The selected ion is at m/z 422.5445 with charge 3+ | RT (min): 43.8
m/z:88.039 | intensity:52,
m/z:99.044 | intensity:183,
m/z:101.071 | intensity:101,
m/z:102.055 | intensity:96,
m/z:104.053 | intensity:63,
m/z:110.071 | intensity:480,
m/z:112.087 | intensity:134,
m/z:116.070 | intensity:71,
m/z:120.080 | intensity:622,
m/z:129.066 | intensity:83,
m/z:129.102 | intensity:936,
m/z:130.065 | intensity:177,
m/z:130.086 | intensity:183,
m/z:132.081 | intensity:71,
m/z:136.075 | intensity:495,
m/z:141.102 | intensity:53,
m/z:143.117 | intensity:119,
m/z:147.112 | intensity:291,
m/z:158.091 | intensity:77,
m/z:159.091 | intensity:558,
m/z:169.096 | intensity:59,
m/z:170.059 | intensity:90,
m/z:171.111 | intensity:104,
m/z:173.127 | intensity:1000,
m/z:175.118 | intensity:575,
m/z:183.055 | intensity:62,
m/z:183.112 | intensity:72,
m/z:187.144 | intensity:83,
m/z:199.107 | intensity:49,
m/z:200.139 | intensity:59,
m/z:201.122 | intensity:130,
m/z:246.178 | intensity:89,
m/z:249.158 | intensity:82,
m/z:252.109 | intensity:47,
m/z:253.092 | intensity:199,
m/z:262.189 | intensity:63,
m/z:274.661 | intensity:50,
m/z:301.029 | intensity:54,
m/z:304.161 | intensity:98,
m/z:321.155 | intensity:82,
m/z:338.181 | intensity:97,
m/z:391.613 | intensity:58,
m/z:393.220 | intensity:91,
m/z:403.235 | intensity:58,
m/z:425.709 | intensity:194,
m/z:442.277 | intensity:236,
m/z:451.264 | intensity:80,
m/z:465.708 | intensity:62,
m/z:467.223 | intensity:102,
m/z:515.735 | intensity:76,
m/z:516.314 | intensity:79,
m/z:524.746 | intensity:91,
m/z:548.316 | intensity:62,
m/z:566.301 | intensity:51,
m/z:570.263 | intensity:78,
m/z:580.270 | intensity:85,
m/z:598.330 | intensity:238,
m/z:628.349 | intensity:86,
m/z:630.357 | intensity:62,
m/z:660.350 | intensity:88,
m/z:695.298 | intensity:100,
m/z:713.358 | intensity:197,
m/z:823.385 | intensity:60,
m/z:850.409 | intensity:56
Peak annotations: 88.04 = imm. D | 110.07 = imm. H | 112.09 = imm. R-17 | 120.08 = imm. F | 136.08 = imm. Y | 158.09 = y1-17 | 173.13 = a2 | 175.12 = y1 | 183.11 = b2-18 | 201.12 = b2 | 252.11 = internal NH | 253.09 = internal HD | 321.16 = y2-17 | 338.18 = y2 | 425.71 = y6^2 | 451.26 = y3 | 524.75 = y8-17^2 | 598.33 = y4 | 713.36 = y5 | 850.41 = y6
Best candidate: SLTNHDFLYR
Confidence: 99%
Modified residues: none
Theoretical neutral mass: 1264.6200 Da
Bond coverage: 7 of 9
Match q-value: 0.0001
Protein's organism: Nitrospira moscoviensis
Neutral mass: 1264.612 Da

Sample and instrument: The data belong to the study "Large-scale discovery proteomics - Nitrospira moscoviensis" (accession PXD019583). The sample was taken from Nitrospira moscoviensis. Sample details: run type: fraction series; strain: M-1; genome: NZ_CP011801.1; material: cells; medium: NOB mineral salts medium with nitrite; setting: membrane bioreactor, steady state; extract: soluble protein fraction, high pH reversed-phase fractionated; fraction: high pH fraction 4. The sample was digested using trypsin. Instrument | Q Exactive.